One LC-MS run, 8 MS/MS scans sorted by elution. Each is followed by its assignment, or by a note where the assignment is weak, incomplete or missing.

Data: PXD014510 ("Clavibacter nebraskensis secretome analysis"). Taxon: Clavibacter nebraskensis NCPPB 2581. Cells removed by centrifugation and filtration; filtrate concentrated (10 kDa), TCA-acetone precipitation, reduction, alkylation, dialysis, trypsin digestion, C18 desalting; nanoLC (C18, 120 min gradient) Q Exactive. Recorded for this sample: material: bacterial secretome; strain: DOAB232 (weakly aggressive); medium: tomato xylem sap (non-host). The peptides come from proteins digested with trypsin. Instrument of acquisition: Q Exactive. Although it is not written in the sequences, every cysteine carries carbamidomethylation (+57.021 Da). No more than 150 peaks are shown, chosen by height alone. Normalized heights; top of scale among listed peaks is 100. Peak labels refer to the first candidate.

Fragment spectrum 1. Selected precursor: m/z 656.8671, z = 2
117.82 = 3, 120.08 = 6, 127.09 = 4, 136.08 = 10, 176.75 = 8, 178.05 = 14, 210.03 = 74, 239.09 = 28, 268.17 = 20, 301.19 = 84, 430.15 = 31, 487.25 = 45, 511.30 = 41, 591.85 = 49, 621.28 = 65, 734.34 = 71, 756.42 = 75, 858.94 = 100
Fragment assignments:
mz,ion
301.19,y3
756.42,y8
487.25,y5
268.17,b3-H2O
Peptide matches:
#1 ATLAQAGLVGEPGK isolated at M+1 (uncertain)

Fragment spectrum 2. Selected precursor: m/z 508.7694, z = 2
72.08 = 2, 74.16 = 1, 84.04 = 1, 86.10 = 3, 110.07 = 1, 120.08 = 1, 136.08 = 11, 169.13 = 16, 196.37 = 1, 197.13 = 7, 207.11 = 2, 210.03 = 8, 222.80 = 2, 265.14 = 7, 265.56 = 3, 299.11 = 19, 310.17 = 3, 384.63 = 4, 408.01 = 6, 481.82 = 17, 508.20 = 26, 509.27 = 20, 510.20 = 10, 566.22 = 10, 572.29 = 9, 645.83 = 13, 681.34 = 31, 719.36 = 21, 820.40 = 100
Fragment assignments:
mz,ion
820.40,y7
719.36,y6
169.13,a2
572.29,y5
197.13,b2
72.08,immonium V
120.08,immonium F
Peptide matches:
#1 PVTFGWGPR (favoured)

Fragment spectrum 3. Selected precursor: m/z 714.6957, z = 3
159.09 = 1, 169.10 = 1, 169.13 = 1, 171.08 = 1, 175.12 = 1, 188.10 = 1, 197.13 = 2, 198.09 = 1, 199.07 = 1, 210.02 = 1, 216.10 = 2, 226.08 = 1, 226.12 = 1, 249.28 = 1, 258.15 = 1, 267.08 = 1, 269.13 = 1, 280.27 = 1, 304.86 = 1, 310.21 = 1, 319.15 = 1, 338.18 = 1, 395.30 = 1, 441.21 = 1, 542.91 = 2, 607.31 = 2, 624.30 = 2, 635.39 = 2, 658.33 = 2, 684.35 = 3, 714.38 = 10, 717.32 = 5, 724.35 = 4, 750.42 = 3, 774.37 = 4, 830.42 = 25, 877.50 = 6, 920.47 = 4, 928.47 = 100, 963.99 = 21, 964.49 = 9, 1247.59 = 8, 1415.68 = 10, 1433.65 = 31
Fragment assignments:
mz,ion
928.47,y17 2+
1433.65,y13
830.42,y15 2+
963.99,y18 2+
964.49,y18 2+ isotope
1247.59,y11
717.32,y13 2+
216.10,b2
624.30,y11 2+
197.13,internal PV
310.21,internal PVL
269.13,b3-H2O
198.09,b2-H2O
169.13,internal PV-CO
199.07,b2-NH3
169.10,internal AP
188.10,a2
Peptide matches:
#1 NTAPVLLGEFGTQLQTTSDK, carrying a sodium ion in place of a proton (+21.982 Da) at an undetermined site (uncertain)

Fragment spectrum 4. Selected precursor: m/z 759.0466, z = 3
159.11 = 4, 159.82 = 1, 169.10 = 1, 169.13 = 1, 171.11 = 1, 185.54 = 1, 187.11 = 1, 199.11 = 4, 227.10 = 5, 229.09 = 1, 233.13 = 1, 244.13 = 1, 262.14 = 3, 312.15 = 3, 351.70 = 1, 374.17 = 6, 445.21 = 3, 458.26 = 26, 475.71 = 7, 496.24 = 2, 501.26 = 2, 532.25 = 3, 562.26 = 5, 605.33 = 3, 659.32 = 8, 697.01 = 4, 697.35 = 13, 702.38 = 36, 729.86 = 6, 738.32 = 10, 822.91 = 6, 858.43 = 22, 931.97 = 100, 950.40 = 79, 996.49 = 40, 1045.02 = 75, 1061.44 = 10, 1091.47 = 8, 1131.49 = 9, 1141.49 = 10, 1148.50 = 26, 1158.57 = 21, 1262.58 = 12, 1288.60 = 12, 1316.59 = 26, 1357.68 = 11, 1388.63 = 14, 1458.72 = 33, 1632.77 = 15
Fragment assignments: none made
Peptide matches: not identified

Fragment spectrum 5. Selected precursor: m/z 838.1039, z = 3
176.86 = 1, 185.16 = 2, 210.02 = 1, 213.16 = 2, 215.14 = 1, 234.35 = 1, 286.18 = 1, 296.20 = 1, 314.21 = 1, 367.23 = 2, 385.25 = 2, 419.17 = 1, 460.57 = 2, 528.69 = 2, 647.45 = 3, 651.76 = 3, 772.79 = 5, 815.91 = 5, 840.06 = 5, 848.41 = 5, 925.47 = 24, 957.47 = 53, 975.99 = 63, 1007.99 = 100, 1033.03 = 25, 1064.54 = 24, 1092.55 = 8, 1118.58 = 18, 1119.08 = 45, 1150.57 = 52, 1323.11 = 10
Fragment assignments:
mz,ion
1007.99,y18 2+
975.99,y18-CH4SO 2+
957.47,y17 2+
1150.57,y21 2+
1119.08,y21-CH4SO 2+ isotope
1064.54,y19 2+
925.47,y17-CH4SO 2+
1118.58,y21-CH4SO 2+
848.41,y7
367.23,b4-H2O
185.16,a2
213.16,b2
385.25,b4
296.20,b3-H2O
286.18,internal TAI
314.21,b3
215.14,internal IT
Peptide matches:
#1 IVTAITGLDAQVVTLM(ox)EIENSTR plus a sodium ion in place of a proton (+21.982 Da), site not determined (uncertain)

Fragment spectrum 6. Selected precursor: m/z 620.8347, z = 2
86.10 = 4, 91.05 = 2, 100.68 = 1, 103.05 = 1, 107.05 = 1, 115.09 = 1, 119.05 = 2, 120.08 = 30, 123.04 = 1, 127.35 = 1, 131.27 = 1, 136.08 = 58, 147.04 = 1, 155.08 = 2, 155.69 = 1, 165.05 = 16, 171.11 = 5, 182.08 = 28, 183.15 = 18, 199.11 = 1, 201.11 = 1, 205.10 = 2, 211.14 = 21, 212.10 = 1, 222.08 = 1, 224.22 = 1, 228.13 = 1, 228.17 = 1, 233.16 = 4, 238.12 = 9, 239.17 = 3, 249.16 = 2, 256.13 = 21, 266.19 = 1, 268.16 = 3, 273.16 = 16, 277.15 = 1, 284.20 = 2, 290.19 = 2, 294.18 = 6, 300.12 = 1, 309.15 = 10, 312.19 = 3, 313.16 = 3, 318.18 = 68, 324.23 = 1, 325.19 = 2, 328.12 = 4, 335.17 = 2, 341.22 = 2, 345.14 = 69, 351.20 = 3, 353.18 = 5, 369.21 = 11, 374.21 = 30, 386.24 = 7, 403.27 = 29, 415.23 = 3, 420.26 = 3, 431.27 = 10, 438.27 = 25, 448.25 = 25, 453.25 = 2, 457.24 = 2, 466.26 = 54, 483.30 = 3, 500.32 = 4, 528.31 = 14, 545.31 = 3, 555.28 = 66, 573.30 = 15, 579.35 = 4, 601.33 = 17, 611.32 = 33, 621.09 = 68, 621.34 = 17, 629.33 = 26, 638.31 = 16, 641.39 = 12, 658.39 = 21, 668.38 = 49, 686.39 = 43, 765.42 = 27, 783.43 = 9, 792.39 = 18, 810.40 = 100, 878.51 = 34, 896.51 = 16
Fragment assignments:
mz,ion
810.40,y7
345.14,y2
318.18,b3
555.28,y4
136.08,immonium Y
466.26,internal PGTPI
668.38,b7-H2O
686.39,b7
878.51,b9-H2O
120.08,immonium F
374.21,internal PIY
403.27,a4
182.08,y1
765.42,b8-H2O
629.33,internal PGTPIY
256.13,internal PGT
211.14,internal LP
658.39,a7
792.39,y7-H2O
183.15,internal LP-CO
638.31,y5-H2O
896.51,b9
528.31,b5
369.21,internal LPGT
431.27,b4
238.12,internal PGT-H2O
783.43,b8
294.18,internal TPI-H2O
171.11,b2
353.18,internal PGTP
86.10,immonium L/I
500.32,a5
415.23,internal GFLP
312.19,internal TPI
268.16,internal LPG
249.16,internal IY-CO
205.10,internal GF
155.08,internal PG
290.19,a3
277.15,internal IY
199.11,internal TP
Peptide matches:
#1 LGFLPGTPIYY (secure)
PTMs: none | Theoretical neutral mass: 1239.6540 Da | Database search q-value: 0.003

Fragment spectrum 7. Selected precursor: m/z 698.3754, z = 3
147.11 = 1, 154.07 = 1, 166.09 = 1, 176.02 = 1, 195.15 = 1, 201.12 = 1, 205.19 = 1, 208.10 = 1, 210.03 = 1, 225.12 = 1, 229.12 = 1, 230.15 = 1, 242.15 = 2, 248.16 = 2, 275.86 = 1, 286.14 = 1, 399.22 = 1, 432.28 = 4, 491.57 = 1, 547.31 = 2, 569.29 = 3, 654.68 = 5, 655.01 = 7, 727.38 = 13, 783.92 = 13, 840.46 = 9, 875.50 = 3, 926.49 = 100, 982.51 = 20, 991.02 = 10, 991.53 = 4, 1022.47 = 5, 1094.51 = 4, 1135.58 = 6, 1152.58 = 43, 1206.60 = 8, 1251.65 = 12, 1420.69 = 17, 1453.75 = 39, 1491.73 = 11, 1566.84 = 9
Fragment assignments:
mz,ion
926.49,y18 2+
1152.58,y11
1453.75,y14
783.92,y15 2+
727.38,y14 2+
1251.65,y12
840.46,y16 2+
1566.84,y15
1135.58,y11-NH3
432.28,y4
569.29,y5
242.15,b2
248.16,y2
286.14,internal GDI
225.12,b2-NH3
399.22,internal GDII
147.11,y1
229.12,internal DI
230.15,y2-H2O
201.12,internal TV
Peptide matches:
#1 IQGDIITTVAGQDLVDALTK + a sodium ion in place of a proton (+21.982 Da) (site open) (uncertain)

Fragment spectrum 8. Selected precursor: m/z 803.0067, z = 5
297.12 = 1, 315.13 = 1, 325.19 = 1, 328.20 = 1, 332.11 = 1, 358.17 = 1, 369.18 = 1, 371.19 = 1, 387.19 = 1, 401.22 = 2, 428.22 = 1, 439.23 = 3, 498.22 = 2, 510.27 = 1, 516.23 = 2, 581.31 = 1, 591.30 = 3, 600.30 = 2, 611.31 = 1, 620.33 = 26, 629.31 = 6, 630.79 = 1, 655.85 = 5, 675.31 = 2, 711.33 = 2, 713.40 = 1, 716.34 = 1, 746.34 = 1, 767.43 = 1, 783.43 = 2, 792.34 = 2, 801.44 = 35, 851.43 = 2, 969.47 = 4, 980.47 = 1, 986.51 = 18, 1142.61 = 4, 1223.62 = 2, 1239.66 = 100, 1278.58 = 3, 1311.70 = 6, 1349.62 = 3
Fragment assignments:
mz,ion
1239.66,y12
620.33,y12 2+
986.51,y9
629.31,b6
655.85,y13 2+
1142.61,y11
439.23,internal PGVGQ
1349.62,b14
591.30,y5
1278.58,b13
401.22,y7 2+
783.43,y7-H2O
516.23,b5
498.22,b5-H2O
611.31,b6-H2O
716.34,b7
767.43,y15-H2O 2+
369.18,b4-H2O
428.22,internal LADQ
387.19,b4
325.19,internal APGV
315.13,internal ADQ
332.11,internal SDE
371.19,internal ALAD
Peptide matches:
#1 DLGTEISTSTESGAAAAGQQITALADQLAPGVGQPISDELK (probable)
PTMs: none | Theoretical neutral mass: 4009.9968 Da